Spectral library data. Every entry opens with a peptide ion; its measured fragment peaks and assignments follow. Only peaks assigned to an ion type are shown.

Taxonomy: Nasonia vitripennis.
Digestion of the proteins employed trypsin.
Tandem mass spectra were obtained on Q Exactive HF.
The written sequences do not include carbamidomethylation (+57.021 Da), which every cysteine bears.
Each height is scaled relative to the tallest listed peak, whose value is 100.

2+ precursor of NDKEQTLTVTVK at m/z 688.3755
129.102	100	y1-H2O+
130.086	18	y1-NH3+
147.113	47	y1+
201.123	3	internal TV
202.081	7	a2+
228.170	3	y2-H2O+
230.077	17	b2+
244.129	10	internal DK
246.180	24	y2+
340.159	4	b3-H2O+
341.144	17	b3-NH3+
347.228	42	y3+
358.171	12	b3+
446.299	14	y4+
456.724	3	b8-H2O++
469.201	13	b4-H2O+
470.186	12	b4-NH3+
487.213	26	b4+
506.255	3	b9-H2O++
547.345	23	y5+
556.783	8	b10-H2O++
565.326	8	y10-NH3++
573.839	47	y10++
598.246	3	b5-NH3+
615.272	12	b5+
631.354	14	y11++
660.428	22	y6+
679.368	20	precursor-H2O++
679.861	50	precursor-NH3++
698.307	3	b6-H2O+
716.319	6	b6+
761.474	36	y7+
829.408	9	b7+
871.519	4	y8-H2O+
872.510	12	y8-NH3+
889.536	43	y8+
912.437	6	b8-H2O+
1000.569	11	y9-H2O+
1011.517	3	b9-H2O+
1012.501	3	b9-NH3+
1018.576	75	y9+
1029.519	8	b9+
1112.557	9	b10-H2O+
1130.568	4	b10+
1146.666	11	y10+
Assignment confidence: high

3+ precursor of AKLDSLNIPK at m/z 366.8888
84.081	14	K-NH3 immonium
86.097	100	L/I immonium
87.056	6	N immonium
129.102	24	y1-H2O+
130.086	8	y1-NH3+
147.112	18	y1+
183.113	3	b2-NH3+
200.139	10	b2+
226.154	7	y2-H2O+
244.165	52	y2+
357.250	31	y3+
454.269	5	y4-NH3+
471.294	5	y4+
497.269	4	b5-H2O+
515.282	6	b5+
Assignment confidence: high